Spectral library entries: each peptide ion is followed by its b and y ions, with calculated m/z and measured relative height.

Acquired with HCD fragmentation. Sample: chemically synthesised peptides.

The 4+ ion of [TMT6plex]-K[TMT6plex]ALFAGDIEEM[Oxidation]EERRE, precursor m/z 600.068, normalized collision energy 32
(148.060 20) [y1] (230.635 240) [y3^2] (294.218 90) [b1^2] (295.156 120) [y4^2] (304.162 20) [y2]
(329.736 90) [b2^2] (359.678 20) [y5^2] (386.278 160) [b3^2] (433.195 70) [y6^2] (459.812 90) [b4^2]
(495.331 70) [b5^2] (497.717 70) [y7^2] (523.842 40) [b6^2] (581.355 1000) [b7^2] (587.428 10) [b1]
(589.305 20) [y4] (618.780 100) [y9^2] (637.897 180) [b8^2] (698.703 10) [b14^3] (702.419 210) [b9^2]
(704.804 10) [y11^2] (740.323 10) [y12^2] (766.940 90) [b10^2] (813.857 20) [y13^2] (870.399 10) [y14^2]
(904.979 10) [b12^2] (969.500 20) [b13^2]

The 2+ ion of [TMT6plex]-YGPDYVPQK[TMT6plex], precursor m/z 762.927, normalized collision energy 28
(376.276 200) [y1] (393.234 350) [b1] (450.255 170) [b2] (504.334 30) [y2] (601.387 1000) [y3]
(662.335 490) [b4] (700.456 80) [y4] (825.398 130) [b5] (863.519 180) [y5] (924.466 230) [b6]
(1075.599 40) [y7] (1132.620 60) [y8] (1149.578 20) [b8]

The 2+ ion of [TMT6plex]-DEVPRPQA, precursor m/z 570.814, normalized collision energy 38
(315.166 786) [y3] (345.197 476) [b1] (413.735 738) [b5^2] (471.267 119) [y4] (474.240 762) [b2]
(526.290 190) [b7^2] (568.320 524) [y5] (573.308 1000) [b3] (667.389 357) [y6] (796.431 571) [y7]

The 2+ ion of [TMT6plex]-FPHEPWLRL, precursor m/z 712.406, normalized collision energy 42
(288.203 170) [y2] (370.700 270) [b4^2] (377.239 1000) [b1] (401.287 50) [y3] (419.226 360) [b5^2]
(474.291 150) [b2] (475.764 30) [y7^2] (512.266 20) [b6^2] (587.366 20) [y4] (611.350 300) [b3]
(646.859 20) [b8^2] (684.419 990) [y5] (740.393 350) [b4] (813.462 120) [y6] (837.446 70) [b5]
(950.521 80) [y7] (1047.573 470) [y8]